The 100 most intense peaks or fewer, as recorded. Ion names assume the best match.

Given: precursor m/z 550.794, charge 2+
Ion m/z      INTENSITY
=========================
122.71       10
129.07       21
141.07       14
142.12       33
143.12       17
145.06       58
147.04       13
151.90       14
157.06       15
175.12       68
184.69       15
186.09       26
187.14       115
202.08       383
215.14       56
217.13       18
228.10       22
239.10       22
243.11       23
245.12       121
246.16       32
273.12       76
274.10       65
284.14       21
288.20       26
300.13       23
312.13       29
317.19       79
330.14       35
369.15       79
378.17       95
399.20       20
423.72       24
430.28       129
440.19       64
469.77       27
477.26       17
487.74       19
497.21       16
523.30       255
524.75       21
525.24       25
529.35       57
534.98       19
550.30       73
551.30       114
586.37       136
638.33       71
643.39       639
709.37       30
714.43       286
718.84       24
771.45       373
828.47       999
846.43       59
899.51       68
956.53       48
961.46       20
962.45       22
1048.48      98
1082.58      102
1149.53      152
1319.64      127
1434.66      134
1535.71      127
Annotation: 175.12: y1, 246.16: y2, 317.19: y3, 430.28: y4, 529.35: y5, 586.37: y6, 643.39: y7, 714.43: y8, 771.45: y9, 828.47: y10, 899.51: y11, 956.53: y12, 145.06: b2, 202.08: b3, 273.12: b4, 330.14: b5, 312.13: b5-18, 369.15: b6-18, 440.19: b7-18, 497.21: b8-18, 245.12: a4, 129.07: int(GA), 186.09: int(GGA), 243.11: int(GGAG)
Top candidate: SGGAGGAGGVLAAR, probability 99%
Mods: none; Formula: C44H77N17O16; Calculated monoisotopic mass: 1099.5734 Da; Share of listed intensity explained: 64%; Organism: Trichoplusia ni; Observed mass: 1099.573 Da; Order taken from the database: S1-G2

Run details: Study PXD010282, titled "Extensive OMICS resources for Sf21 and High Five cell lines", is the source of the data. Species listed for the study: Spodoptera frugiperda and Trichoplusia ni. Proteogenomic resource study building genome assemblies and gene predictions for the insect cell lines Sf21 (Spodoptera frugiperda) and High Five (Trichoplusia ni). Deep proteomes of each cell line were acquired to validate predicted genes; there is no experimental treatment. Sample conditions: strain: High Five; material: cells; extract: tryptic peptides, high pH reversed-phase prefractionated; method: MaxQuant Andromeda peak list, HCD FTMS. Protein digestion was performed with trypsin. Multiply charged fragments may be listed at their singly charged m/z, since the data were charge-deconvoluted.